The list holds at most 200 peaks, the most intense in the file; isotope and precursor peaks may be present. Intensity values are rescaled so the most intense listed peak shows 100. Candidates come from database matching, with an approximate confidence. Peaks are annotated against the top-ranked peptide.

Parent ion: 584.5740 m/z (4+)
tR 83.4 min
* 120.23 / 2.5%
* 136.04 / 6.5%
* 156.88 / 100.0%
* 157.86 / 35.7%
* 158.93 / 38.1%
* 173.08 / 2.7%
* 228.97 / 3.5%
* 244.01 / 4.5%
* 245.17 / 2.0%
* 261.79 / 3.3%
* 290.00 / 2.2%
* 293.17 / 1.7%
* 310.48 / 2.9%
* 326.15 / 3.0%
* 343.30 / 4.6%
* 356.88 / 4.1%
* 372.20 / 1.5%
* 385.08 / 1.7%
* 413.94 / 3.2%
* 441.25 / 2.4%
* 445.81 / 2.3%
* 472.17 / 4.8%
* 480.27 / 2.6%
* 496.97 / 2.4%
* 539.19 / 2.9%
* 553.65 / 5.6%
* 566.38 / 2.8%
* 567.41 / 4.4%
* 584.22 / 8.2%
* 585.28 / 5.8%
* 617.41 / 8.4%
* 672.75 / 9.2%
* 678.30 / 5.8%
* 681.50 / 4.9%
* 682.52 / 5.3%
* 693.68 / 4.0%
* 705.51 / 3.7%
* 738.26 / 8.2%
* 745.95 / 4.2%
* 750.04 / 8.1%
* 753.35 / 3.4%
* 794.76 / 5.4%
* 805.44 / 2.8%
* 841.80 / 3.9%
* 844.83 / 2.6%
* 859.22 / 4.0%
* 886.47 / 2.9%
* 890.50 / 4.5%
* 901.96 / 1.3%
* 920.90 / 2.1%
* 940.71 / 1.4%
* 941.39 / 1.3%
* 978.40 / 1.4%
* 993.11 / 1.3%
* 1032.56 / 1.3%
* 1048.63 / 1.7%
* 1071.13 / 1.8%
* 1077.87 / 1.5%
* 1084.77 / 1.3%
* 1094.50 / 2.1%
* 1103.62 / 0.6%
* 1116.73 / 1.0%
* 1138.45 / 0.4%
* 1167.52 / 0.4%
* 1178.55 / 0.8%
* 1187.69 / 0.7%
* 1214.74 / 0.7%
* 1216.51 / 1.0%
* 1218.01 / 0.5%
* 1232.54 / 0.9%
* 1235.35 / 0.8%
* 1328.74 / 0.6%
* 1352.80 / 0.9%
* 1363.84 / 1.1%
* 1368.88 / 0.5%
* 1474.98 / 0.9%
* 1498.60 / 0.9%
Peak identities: y6 753.35, y7 +H 890.50, y7^2 445.81, y10^2 +TEL 617.41, y11^2 +Q 681.50, y12^2 +I 738.26, y13^2 +L 794.76, y14^2 +E 859.22, b2 +QD 244.01, b3-NH3 326.15, y11-H2O^2 or y11-NH3^2 672.75, imm(Y) 136.04
Interpretation: QDVIYELIQTELHHVRTLK
Confidence in the match: 99%
Modifications: none | Theoretical neutral mass: 2334.2696 Da | Intensity explained: 16% | Source protein: Rho guanine nucleotide exchange factor 2 (Arhgef2, Q60875) | Species: Mus musculus | Order not shown by the fragments: Q1-D2, V3-Y5, T10-L12, H14-K19

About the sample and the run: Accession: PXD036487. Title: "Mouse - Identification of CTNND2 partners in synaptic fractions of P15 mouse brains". The sample comes from Mus musculus. Recorded for this sample: strain: Swiss; material: brain synaptic membrane fraction; time: postnatal day 15. Peptides were produced with trypsin as the protease. For these measurements the instrument was Orbitrap Fusion and fragmentation was done by HCD. Fragments were measured at unit resolution, so match them within 0.5 m/z.